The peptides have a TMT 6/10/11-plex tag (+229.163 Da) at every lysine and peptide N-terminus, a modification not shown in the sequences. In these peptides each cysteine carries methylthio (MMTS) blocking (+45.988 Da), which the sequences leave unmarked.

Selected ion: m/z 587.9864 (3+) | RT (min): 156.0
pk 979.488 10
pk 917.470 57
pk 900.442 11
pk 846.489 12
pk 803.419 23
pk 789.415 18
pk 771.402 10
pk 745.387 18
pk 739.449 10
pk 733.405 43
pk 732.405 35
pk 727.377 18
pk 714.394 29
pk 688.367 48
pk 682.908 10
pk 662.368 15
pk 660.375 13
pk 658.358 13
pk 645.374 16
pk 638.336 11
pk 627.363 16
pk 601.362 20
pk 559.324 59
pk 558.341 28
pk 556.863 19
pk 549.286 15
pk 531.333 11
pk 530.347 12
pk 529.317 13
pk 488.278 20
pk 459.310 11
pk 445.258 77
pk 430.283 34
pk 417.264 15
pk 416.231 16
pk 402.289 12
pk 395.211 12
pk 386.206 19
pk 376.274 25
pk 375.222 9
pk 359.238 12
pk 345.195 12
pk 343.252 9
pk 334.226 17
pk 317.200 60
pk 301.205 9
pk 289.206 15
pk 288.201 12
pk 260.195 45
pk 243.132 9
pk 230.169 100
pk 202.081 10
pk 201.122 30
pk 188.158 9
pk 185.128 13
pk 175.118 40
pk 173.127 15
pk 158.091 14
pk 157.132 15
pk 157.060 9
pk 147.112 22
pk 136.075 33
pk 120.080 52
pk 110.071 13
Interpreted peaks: 158.091 [y1-NH3]; 175.118 [y1]; 230.169 [whole tag]; 288.201 [y2]; 289.206 [a1]; 317.200 [b1]; 359.238 [y3]; 417.264 [a2]; 445.258 [b2]; 488.278 [y4]; 530.347 [a3]; 558.341 [b3]; 601.362 [y5]; 627.363 [b4-H2O]; 645.374 [b4]; 714.394 [b5-H2O]; 732.405 [b5]; 803.419 [y7]; 900.442 [y8-NH3]; 917.470 [y8]
Assignment: SQISSINSDIEALR (confidence 99%)
Mods: only the fixed ones | Formula: C71[13C]4H129N20[15N]O27 | Calculated mass: 1760.9471 Da | Intensity explained: 43% | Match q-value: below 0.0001 | Order not fixed by the main ion series: S8-D9

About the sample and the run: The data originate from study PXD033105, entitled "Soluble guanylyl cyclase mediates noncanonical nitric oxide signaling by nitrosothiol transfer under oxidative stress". Species in the dataset: Mus musculus and Rattus norvegicus. Proteolytic enzyme: trypsin. Instrument: Q Exactive HF.